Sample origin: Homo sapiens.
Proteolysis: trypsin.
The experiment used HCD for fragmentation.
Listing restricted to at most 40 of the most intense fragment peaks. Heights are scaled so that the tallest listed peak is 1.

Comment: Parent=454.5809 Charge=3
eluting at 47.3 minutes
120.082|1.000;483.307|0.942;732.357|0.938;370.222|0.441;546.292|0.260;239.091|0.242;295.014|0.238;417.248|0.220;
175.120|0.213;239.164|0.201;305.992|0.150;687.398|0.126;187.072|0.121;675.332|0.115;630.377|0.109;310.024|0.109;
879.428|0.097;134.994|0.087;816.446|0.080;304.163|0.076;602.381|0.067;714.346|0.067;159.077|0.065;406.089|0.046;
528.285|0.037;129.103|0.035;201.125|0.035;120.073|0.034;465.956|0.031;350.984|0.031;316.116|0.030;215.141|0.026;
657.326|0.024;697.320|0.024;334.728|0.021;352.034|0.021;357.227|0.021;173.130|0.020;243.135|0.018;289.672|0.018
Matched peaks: {"175.120": "y1 +R", "304.163": "y2 +E", "417.248": "y3 +L", "546.292": "y4 +E", "675.332": "y5 +E", "732.357": "y6 +G", "879.428": "y7 +F", "370.222": "b3 +RVN", "483.307": "b4 +I", "630.377": "b5 +F", "687.398": "b6 +G", "816.446": "b7 +E", "528.285": "y4-18", "657.326": "y5-18", "714.346": "y6-18", "602.381": "a5", "159.077": "GE-28 internal", "187.072": "GE internal", "215.141": "EL-28 internal", "243.135": "EL internal", "316.116": "GEE internal", "120.082": "imm(F)"}
Proposed peptide: RVNIFGEELER
Chance of being right: 99%
PTMs: none | Calculated mass: 1360.7099 Da | Cleavages seen: 8 of 10 | Protein's organism: Homo sapiens